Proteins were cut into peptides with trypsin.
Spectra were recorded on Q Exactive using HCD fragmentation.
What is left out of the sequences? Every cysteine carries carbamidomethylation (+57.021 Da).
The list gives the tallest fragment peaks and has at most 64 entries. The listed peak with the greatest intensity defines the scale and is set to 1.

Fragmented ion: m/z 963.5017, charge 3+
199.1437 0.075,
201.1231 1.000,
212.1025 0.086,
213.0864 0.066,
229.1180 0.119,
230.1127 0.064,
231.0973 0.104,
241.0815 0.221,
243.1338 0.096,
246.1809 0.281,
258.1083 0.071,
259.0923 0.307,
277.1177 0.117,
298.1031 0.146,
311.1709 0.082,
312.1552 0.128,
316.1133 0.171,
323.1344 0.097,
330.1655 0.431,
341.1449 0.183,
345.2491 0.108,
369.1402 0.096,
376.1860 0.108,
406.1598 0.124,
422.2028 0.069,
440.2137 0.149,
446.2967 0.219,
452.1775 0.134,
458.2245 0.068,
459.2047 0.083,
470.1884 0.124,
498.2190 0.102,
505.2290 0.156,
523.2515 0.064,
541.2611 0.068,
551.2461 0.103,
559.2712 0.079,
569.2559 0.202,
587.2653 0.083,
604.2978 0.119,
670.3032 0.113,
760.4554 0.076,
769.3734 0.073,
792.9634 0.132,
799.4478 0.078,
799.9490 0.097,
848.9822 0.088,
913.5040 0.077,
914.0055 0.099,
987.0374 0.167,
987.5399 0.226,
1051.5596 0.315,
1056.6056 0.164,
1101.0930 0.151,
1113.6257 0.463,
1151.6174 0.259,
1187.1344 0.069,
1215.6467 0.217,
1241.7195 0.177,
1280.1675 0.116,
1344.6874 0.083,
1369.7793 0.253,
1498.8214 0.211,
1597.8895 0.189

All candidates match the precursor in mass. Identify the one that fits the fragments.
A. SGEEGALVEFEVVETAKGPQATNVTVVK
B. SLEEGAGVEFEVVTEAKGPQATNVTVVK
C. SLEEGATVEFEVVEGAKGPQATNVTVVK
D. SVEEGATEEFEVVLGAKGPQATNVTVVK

Choose C, SLEEGATVEFEVVEGAKGPQATNVTVVK. Matched b and y ions: 7 for A, 16 for B, 25 for C and 8 for D.

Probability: 0.99
Fragment ions: {"b2": 201.1231, "y11": 1113.6257, "b3": 330.1655, "y20^2": 1051.5596, "int. EE": 259.0923, "y2": 246.1809, "y22^2": 1151.6174, "y14": 1369.7793, "y19^2 M+1": 987.5399, "int. EE-18": 241.0815, "y4": 446.2967, "y24^2": 1215.6467, "y15": 1498.8214, "b6-18": 569.2559, "y16": 1597.8895, "y12": 1241.7195, "int. EEG": 316.1133, "y19^2": 987.0374, "y10": 1056.6056, "int. VEFE": 505.2290, "y21^2": 1101.0930, "int. EEG-18": 298.1031, "b3-18": 312.1552, "int. EFE": 406.1598, "int. VE": 229.1180, "int. EF": 277.1177, "y25^2": 1280.1675, "b7-18": 670.3032, "y3": 345.2491, "int. VEF": 376.1860, "int. EE-28": 231.0973, "b5-18": 498.2190, "y18^2 M+1": 914.0055, "y16^2 M+1": 799.9490, "int. LE": 243.1338, "y17^2": 848.9822, "int. GAT-18": 212.1025, "y26^2": 1344.6874, "b6": 587.2653, "b4": 459.2047, "a6": 559.2712, "y16^2": 799.4478, "y18^2": 913.5040, "y7": 760.4554, "int. VV": 199.1437, "b8-18": 769.3734, "int. EGA": 258.1083, "y23^2": 1187.1344, "int. GAT": 230.1127}